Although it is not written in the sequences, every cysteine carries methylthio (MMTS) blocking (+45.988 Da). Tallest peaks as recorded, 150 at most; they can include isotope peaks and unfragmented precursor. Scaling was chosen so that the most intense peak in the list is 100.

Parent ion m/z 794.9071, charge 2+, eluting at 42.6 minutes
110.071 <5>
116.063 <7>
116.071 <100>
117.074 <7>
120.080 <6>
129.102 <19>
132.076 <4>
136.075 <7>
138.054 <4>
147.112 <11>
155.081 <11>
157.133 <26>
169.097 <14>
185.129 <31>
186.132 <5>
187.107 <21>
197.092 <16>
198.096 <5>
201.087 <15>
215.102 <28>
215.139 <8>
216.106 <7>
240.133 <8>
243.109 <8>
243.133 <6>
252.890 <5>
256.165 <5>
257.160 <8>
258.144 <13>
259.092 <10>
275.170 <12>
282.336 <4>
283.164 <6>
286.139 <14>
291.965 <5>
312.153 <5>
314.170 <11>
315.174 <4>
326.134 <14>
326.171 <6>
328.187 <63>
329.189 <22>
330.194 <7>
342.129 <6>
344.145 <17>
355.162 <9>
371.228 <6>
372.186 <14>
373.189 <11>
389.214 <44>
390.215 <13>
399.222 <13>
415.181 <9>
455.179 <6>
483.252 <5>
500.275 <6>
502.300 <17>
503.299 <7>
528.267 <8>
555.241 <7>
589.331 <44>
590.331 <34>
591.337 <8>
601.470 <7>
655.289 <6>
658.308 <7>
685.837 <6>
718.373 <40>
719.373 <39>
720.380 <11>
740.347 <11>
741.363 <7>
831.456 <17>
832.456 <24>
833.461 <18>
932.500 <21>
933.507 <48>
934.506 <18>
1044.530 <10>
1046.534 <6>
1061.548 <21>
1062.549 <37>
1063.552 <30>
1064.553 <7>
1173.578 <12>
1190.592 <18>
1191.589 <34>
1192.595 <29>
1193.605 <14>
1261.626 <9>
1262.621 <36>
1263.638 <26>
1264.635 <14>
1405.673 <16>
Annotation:
  129.10 y1-H2O
  147.11 y1
  157.13 a2
  185.13 b2
  186.13 b2 13C
  257.16 y2-H2O
  258.14 y2-NH3
  275.17 y2
  286.14 int. AE[Methyl]A
  326.13 int. E[Methyl]AE-H2O
  328.19 b3
  329.19 b3 13C
  330.19 b3 13C2
  344.15 int. E[Methyl]AE
  371.23 a4
  372.19 y3-NH3
  389.21 y3
  390.22 y3 13C
  399.22 b4
  415.18 int. AE[Methyl]AE
  500.28 a5
  502.30 y4
  503.30 y4 13C
  528.27 b5
  589.33 y5
  590.33 y5 13C
  591.34 y5 13C2
  718.37 y6
  740.35 b7-H2O
  831.46 y7
  932.50 y8
  1044.53 y9-NH3
  1061.55 y9
  1190.59 y10
  1261.63 y11
Sequences that fit:
* LAE[Methyl]AEETIESLNQK (90%)
Elemental formula: C67H113N17O27
Calculated monoisotopic mass: 1587.7992 Da
Share of listed intensity explained: 43%
Backbone bonds with an ion: 12 of 13
Species: Diaphorina citri

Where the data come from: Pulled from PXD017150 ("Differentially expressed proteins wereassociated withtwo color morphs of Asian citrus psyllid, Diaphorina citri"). organism=Diaphorina citri. Protease for the digest: trypsin. Spectrometer: Q Exactive.